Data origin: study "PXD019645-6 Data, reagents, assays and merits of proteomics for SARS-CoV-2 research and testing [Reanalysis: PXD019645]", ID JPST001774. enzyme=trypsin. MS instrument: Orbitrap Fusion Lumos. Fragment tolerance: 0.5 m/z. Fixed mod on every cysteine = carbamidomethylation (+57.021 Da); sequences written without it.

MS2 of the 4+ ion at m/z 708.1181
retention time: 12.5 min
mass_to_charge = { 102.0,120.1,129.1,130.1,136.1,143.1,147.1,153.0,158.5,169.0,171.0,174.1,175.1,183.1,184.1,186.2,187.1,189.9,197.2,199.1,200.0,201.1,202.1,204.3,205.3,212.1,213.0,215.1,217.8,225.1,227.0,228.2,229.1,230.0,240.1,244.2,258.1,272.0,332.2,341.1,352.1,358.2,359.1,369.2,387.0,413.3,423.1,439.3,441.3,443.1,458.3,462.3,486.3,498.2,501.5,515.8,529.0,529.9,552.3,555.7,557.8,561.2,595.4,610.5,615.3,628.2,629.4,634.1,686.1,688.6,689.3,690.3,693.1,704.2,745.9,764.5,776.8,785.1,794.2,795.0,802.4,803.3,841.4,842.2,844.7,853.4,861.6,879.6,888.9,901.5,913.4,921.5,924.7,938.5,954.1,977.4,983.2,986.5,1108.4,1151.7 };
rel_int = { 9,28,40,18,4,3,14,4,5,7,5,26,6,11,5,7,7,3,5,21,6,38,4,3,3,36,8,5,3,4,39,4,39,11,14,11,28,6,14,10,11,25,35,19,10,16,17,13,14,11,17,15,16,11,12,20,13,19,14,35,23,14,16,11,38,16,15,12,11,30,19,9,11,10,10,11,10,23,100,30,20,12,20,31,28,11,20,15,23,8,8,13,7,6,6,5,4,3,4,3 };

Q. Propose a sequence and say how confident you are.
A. VEEQEPELTSTPNFVVEVIKNDGKK (firm)

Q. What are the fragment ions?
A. Imm-F 120.1, y1-H2O 129.1, y1 147.1, a2 201.1, b2 229.1, y3 332.2, b3 358.2, a4 458.3, b4 486.3, y9++ 515.8, y5 561.2, b5 615.3, y12++ 688.6, y6 689.3, y6 M+1 690.3, y13++ 745.9, y14++ 794.2, y7 802.4, y7 M+1 803.3, b7 841.4, b15-H2O++ 842.2, y15++ 844.7, y8 901.5, y17++ 938.5, y20++ 1108.4